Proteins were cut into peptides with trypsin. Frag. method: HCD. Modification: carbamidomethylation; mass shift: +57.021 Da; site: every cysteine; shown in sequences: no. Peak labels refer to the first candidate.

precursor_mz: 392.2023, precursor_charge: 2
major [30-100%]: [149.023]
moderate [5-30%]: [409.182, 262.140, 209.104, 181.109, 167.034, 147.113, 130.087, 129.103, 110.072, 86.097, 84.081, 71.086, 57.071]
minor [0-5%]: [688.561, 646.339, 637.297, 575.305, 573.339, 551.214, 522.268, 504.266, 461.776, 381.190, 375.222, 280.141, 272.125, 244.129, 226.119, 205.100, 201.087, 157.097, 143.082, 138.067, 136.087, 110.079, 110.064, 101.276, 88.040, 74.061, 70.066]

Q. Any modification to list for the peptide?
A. No modifications to list.

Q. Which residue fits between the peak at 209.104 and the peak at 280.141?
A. A residue mass of 71.037, that of alanine (A), matches the observed gap of 71.037.

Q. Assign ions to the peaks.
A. [(147.11, "y1 +K"), (262.14, "y2 +D"), (375.22, "y3 +I"), (504.27, "y4 +E"), (575.31, "y5 +A"), (646.34, "y6 +A"), (209.10, "b2 +HA"), (280.14, "b3 +A"), (409.18, "b4 +E"), (522.27, "b5 +I"), (637.30, "b6 +D"), (129.10, "y1-H2O"), (130.09, "y1-NH3"), (244.13, "y2-H2O"), (181.11, "a2"), (381.19, "a4"), (272.13, "int AAE"), (84.08, "K-NH3 immonium"), (86.10, "L/I immonium"), (88.04, "D immonium"), (110.07, "H immonium")]

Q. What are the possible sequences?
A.
1. HAAEIDK (prob. 0.90)

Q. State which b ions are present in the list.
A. b2, b3, b4, b5 and b6.

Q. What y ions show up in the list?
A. y1, y2, y3, y4, y5 and y6.

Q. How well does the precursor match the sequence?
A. The calculated m/z comes out at 392.2034, for an error of -2.8 ppm.

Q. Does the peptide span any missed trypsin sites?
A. The peptide contains none.